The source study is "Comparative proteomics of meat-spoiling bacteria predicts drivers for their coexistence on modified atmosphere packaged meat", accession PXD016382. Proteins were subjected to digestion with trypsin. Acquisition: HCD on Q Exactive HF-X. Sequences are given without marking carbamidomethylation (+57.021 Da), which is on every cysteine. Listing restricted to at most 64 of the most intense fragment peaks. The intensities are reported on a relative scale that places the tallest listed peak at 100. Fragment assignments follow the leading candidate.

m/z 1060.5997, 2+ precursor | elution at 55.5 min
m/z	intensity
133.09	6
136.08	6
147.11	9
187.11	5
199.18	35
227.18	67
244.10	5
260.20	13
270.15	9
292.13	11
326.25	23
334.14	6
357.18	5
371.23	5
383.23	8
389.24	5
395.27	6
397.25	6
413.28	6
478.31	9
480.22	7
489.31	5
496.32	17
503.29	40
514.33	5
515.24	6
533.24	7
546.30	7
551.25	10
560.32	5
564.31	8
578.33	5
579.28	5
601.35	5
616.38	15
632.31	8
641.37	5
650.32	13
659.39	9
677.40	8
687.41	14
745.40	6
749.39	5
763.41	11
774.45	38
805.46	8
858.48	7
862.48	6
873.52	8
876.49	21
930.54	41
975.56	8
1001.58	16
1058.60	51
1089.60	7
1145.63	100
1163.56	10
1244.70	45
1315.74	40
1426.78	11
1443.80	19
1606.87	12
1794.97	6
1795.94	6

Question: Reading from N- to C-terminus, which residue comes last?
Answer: Lysine (K).

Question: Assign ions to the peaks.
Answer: 147.11: y1; 260.20: y2; 389.24: y3; 503.29: y4; 616.38: y5; 687.41: y6; 774.45: y7; 873.52: y8; 930.54: y9; 1001.58: y10; 1058.60: y11; 1145.63: y12; 1244.70: y13; 1315.74: y14; 1443.80: y15; 1606.87: y16; 227.18: b2; 326.25: b3; 413.28: b4; 514.33: b5; 677.40: b6; 805.46: b7; 876.49: b8; 975.56: b9; 371.23: y3-H2O; 564.31: y12-H2O^2+; 1426.78: y15-NH3; 395.27: b4-H2O; 496.32: b5-H2O; 659.39: b6-H2O; 858.48: b8-H2O; 199.18: a2; 187.11: internal-VS; 244.10: internal-NE; 292.13: internal-YQ; 357.18: internal-INE; 480.22: internal-STYQ; 136.08: Y immonium

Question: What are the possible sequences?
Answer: IIVSTYQAVSGAGVSAINELK (99%)